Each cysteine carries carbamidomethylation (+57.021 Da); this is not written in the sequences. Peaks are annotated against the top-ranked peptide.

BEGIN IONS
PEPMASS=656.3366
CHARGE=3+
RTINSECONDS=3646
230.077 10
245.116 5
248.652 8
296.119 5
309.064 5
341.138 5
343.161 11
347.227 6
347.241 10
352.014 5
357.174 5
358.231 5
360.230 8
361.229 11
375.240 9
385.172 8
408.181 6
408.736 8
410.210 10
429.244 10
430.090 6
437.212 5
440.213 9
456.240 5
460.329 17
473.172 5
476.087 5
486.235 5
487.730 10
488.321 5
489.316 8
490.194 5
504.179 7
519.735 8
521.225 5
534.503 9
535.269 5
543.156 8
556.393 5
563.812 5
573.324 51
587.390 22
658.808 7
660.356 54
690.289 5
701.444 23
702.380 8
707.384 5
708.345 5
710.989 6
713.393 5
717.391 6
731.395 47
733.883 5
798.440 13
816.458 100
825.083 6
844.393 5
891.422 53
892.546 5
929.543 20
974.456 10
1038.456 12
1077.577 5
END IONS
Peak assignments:
230.077	internal-ND
343.161	internal-NDI
347.227	y3
347.241	a3
360.230	internal-VFL
375.240	b3
385.172	internal-ASPE
408.736	b7++
437.212	y8-H2O++
460.329	a4
487.730	y9-CH4SO++
488.321	b4
490.194	internal-NDIM[Oxidation]
519.735	y9++
573.324	y5
587.390	b5
660.356	y6
701.444	b6
713.393	y7-H2O
731.395	y7
798.440	b7-H2O
816.458	b7
891.422	y8
929.543	b8
974.456	y9-CH4SO
1038.456	y9
Rank 1: KVFLVNDIM[Oxidation]CASPESLK (firm)
Formula: C86H143N21O27S2
Calculated mass: 1965.9904 Da
Intensity explained: 69%
Residues the ladder does not order: K1-F3, P13-E14, S15-K17

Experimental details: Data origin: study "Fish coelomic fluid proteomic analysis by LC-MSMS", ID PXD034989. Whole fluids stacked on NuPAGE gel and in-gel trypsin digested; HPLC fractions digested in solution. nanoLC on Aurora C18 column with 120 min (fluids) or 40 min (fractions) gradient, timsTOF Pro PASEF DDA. Digestion protease: trypsin. Instrument | timsTOF Pro.